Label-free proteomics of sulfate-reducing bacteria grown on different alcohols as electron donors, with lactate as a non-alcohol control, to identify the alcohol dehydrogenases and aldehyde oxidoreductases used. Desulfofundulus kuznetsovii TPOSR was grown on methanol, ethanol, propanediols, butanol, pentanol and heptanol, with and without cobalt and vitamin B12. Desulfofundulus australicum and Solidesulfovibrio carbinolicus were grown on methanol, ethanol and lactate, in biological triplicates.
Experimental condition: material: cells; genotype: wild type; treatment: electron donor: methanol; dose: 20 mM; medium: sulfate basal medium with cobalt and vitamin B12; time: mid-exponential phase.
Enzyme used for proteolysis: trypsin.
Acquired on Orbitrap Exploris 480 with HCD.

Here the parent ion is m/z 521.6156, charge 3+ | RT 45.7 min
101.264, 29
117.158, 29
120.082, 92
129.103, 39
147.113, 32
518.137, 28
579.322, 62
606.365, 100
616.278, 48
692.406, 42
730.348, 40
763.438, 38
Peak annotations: 147.113: y1 +K | 579.322: y5 | 692.406: y6 +I | 763.438: y7 +A | 616.278: b6 | 129.103: y1-H2O | 120.082: immonium F
ID: FPNEAGLAAIDGLFK
Est. probability: 90%
Also possible: none
Molecular formula: C73H111N17O21 | Calculated mass: 1561.8140 Da | Intensity explained: 61% | Cleavages seen: 5 of 14 | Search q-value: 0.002 | Protein: Uncharacterized protein (C3Y92_16525, A0A4P6HRC0) | Measured neutral mass: 1561.825 Da